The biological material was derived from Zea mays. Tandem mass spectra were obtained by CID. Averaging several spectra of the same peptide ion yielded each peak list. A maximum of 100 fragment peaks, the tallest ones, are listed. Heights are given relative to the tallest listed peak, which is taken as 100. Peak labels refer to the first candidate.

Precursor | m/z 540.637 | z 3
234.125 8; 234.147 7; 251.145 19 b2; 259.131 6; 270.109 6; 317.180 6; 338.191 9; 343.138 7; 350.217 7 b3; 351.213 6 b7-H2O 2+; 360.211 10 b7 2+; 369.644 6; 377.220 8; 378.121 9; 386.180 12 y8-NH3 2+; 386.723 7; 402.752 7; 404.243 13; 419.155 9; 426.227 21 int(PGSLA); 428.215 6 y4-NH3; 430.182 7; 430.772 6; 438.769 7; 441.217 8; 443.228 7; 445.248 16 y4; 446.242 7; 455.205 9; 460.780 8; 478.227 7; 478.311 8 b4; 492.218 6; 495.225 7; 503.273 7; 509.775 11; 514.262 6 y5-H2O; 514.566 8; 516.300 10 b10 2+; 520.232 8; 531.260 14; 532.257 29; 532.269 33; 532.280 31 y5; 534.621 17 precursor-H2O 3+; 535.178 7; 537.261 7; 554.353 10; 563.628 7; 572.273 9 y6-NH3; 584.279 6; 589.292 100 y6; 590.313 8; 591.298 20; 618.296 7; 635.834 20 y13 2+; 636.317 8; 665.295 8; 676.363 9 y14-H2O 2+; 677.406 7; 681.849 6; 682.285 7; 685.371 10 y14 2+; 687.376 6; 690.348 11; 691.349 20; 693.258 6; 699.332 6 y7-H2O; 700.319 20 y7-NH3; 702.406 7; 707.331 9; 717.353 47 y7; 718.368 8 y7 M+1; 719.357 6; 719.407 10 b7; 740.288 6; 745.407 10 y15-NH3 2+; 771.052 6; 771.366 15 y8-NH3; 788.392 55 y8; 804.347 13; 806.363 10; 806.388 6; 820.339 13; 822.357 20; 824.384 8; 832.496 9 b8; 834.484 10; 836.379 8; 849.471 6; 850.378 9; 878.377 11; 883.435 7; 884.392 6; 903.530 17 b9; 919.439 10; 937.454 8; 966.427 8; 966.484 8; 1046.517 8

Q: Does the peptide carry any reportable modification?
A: No, nothing to report.

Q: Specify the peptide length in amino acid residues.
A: It contains 16 residues.

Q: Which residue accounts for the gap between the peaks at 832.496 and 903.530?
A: For a gap of 71.034, the match is alanine (A), with residue mass 71.037.

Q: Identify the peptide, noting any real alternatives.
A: {"LHVKPGSLAQGSQAAR": "99%"}

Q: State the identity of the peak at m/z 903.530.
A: m/z 903.530 is labelled b9, which refers to the first 9 residues (LHVKPGSLA), charge 1+.